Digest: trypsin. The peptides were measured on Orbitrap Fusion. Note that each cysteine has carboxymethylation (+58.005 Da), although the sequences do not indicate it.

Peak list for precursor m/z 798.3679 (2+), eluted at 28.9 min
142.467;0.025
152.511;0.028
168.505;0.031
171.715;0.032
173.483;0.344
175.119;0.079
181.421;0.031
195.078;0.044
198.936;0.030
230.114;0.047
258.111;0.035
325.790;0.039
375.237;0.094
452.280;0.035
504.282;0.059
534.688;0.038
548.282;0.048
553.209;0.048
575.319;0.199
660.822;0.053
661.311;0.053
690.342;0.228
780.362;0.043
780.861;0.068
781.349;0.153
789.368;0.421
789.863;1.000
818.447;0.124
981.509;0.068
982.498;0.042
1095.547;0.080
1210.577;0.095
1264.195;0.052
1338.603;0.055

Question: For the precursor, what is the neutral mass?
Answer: Applying (m/z − 1.00728) × 2 yields 1594.721 Da.

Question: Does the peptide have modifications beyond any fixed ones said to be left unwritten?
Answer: Yes. Reportable: deamidation on N8.

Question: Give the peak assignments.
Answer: 175.119 y1 +R | 375.237 y3 +SL | 504.282 y4 +E | 575.319 y5 +A | 690.342 y6 +N[+0.9840] | 818.447 y7 +K | 981.509 y8 +Y | 1095.547 y9 +N | 548.282 y9++ | 1210.577 y10 +D | 258.111 b2 +QE | 660.822 y11-H2O++ | 661.311 y11-NH3++ | 230.114 a2 | 789.368 parent-H2O++ | 789.863 parent-NH3++

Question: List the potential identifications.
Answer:
1) QEQDNYKN[+0.9840]AESLR (99%)